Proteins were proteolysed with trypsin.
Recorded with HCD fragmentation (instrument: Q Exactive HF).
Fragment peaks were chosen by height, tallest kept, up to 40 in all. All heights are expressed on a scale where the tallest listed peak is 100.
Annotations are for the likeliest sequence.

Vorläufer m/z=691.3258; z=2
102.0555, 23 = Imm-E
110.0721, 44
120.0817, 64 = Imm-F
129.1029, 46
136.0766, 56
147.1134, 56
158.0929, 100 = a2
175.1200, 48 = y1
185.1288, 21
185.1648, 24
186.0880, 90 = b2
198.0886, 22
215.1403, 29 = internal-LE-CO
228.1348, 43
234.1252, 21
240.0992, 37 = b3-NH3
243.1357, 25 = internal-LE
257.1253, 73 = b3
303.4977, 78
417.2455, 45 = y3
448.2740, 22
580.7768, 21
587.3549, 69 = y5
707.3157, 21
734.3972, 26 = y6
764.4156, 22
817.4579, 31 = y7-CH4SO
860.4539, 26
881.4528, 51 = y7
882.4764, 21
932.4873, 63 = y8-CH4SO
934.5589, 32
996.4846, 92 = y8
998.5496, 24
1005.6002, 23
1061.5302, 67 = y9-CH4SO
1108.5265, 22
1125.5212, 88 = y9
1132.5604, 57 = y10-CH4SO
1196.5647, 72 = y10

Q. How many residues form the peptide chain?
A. Peptide length = 12 residues.

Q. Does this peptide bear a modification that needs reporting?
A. Yes (oxidation on M7).

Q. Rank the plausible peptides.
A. NAAEDFM[Oxidation]GILER, very high, 99%

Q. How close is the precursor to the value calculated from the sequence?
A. The calculated m/z equals 691.3245; accordingly, the error equals +1.9 ppm.